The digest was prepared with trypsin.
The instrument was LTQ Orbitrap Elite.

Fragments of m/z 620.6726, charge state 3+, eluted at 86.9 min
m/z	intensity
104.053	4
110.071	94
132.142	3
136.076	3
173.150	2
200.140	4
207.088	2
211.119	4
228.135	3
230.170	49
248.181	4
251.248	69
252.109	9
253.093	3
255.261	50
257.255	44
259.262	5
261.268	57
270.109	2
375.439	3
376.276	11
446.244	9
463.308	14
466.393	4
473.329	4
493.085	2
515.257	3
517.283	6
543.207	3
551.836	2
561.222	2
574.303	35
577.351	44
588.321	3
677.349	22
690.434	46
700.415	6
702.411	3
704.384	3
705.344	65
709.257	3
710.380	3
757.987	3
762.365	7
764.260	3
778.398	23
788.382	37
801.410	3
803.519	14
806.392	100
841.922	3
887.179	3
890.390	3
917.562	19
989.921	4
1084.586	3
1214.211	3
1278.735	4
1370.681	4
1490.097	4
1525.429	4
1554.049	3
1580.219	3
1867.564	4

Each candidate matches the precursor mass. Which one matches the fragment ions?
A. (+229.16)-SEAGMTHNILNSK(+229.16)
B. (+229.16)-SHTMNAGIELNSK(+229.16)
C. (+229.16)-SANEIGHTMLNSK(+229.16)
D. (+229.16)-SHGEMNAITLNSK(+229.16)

Option A.

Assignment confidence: 99%
Interpreted peaks: y1 = 376.276, y2 = 463.308, y3 = 577.351, y4 = 690.434, y5 = 803.519, y6 = 917.562, b2 = 446.244, b3 = 517.283, b4 = 574.303, b5 = 705.344, b6 = 806.392, b6-H2O = 788.382, a5 = 677.349, a6 = 778.398, internal-NI-CO = 200.140, internal-NI = 228.135, internal-HN = 252.109, Imm-M = 104.053, Imm-H = 110.071, whole tag = 230.170